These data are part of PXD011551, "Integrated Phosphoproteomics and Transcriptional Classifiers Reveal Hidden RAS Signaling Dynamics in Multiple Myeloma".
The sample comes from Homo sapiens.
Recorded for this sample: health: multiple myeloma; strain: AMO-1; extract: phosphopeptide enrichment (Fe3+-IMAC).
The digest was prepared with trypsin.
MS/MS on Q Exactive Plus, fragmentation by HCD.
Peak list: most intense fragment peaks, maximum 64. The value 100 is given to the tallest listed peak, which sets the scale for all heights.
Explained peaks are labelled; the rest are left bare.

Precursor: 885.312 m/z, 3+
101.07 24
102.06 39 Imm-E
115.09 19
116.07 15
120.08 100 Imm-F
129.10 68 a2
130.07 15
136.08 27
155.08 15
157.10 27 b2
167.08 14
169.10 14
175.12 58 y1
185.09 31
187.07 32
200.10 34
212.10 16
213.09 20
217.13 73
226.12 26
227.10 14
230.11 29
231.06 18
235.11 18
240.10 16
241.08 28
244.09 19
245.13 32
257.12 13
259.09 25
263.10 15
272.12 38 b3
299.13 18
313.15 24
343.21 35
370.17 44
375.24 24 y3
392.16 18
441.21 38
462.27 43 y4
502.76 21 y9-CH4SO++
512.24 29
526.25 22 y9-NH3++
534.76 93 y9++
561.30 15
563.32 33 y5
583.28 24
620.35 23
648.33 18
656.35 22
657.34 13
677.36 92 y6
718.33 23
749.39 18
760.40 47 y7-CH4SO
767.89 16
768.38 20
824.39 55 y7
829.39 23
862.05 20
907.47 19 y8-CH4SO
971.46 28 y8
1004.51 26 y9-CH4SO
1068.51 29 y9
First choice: GVDFES(ph)S(ph)EDDDDDPFM(ox)NTSSLR
Reliability: high
Chemical formula: C101H150N26O52P2S; Calculated monoisotopic mass: 2652.9088 Da; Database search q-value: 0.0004; Protein: Double-strand break repair protein MRE11 (MRE11, P49959); Organism: Homo sapiens; Measured neutral mass: 2652.914 Da